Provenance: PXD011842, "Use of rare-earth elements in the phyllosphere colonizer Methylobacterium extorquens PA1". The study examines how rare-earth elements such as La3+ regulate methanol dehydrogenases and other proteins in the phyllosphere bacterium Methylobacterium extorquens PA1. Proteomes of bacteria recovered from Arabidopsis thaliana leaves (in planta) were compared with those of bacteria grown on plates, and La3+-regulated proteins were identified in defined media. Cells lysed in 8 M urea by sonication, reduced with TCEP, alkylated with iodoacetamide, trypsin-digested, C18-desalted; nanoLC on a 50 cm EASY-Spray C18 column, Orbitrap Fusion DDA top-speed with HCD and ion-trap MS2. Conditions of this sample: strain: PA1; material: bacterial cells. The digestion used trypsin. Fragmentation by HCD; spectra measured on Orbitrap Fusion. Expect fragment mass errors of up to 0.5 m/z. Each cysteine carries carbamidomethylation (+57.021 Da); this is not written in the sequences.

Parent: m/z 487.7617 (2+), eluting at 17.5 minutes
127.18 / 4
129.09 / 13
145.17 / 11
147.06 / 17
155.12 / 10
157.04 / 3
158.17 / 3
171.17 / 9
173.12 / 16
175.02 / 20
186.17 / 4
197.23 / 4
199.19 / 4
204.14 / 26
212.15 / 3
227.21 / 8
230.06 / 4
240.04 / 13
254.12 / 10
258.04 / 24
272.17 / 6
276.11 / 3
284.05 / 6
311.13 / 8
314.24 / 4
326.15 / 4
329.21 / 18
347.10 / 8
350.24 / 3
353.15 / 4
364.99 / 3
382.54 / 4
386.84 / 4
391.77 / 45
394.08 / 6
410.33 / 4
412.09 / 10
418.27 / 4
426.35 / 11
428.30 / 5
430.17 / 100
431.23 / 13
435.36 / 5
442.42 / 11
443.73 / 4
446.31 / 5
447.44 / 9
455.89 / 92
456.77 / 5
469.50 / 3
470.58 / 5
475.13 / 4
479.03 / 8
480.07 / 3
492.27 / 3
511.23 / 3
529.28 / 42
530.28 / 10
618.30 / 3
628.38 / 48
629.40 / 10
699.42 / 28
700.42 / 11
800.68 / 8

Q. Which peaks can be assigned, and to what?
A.
mz,ion
204.14,y2
430.17,y4
529.28,y5
628.38,y6
699.42,y7
175.02,b2
276.11,b3
347.10,b4
446.31,b5
129.09,y1-H2O
186.17,y2-H2O
511.23,y5-H2O
391.77,y8-H2O++
157.04,b2-H2O
258.04,b3-H2O
329.21,b4-H2O
428.30,b5-H2O
147.06,y1 or a2
431.23,y4 13C
530.28,y5 13C
629.40,y6 13C
700.42,y7 13C

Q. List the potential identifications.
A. SSTAVVPEGK
Estimated probability: 0.99
Runners-up: nothing close